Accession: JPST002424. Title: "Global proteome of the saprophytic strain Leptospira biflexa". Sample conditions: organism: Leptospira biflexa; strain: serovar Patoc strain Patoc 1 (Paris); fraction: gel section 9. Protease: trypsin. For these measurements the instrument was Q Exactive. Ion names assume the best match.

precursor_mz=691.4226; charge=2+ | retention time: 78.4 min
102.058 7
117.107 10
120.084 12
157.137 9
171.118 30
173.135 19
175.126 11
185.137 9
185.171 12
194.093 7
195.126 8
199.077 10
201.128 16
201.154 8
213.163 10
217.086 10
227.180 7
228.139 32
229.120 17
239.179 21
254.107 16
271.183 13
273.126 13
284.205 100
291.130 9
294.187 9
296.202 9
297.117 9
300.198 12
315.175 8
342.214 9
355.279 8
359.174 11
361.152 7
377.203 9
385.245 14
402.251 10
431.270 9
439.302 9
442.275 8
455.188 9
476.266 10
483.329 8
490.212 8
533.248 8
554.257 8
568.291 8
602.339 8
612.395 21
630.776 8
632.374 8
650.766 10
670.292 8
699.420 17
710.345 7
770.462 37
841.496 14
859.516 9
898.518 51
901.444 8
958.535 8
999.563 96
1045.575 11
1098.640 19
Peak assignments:
171.118	b2
175.126	y1
185.171	int LV-CO
201.128	int VT
213.163	int LV
228.139	int GLG
284.205	b3
385.245	int ALVT
402.251	y4
612.395	b7
699.420	y7
770.462	b9
841.496	y9
898.518	y10
999.563	y11
1098.640	y12
Possible peptides:
* VALVTGAASPIGLGR, 99%
Theoretical neutral mass: 1380.8089 Da; Precursor error: +15.7 ppm; Matched intensity: 51%; Observed mass: 1380.831 Da